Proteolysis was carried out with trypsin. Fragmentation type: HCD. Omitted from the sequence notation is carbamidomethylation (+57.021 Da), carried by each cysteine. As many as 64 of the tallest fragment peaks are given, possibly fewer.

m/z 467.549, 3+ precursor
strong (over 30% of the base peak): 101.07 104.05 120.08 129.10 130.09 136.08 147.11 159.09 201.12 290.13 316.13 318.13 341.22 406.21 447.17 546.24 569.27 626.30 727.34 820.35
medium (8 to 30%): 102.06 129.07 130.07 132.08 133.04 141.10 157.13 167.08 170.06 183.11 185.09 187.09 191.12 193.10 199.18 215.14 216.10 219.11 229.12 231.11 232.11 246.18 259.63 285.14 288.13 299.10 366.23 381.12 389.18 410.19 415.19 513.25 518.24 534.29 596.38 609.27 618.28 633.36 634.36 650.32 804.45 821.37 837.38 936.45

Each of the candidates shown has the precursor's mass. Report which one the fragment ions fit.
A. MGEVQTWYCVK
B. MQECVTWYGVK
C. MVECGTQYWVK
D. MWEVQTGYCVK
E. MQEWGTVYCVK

MWEVQTGYCVK, candidate D.

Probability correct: 0.99
Fragment matches:
mz,ion
101.07,immonium Q
102.06,immonium E
104.05,immonium M
129.10,y1-H2O
130.09,y1-NH3
133.04,immonium C(cam)
136.08,immonium Y
147.11,y1
159.09,immonium W
201.12,internal-EV-CO
229.12,internal-EV
246.18,y2
285.14,y4++
288.13,internal-WE-CO
290.13,a2
316.13,internal-WE
318.13,b2
381.12,internal-GYC
406.21,y3
415.19,internal-WEV
447.17,b3
518.24,a4
546.24,b4
569.27,y4
609.27,y5-NH3
626.30,y5
727.34,y6
837.38,y7-H2O
936.45,y8-H2O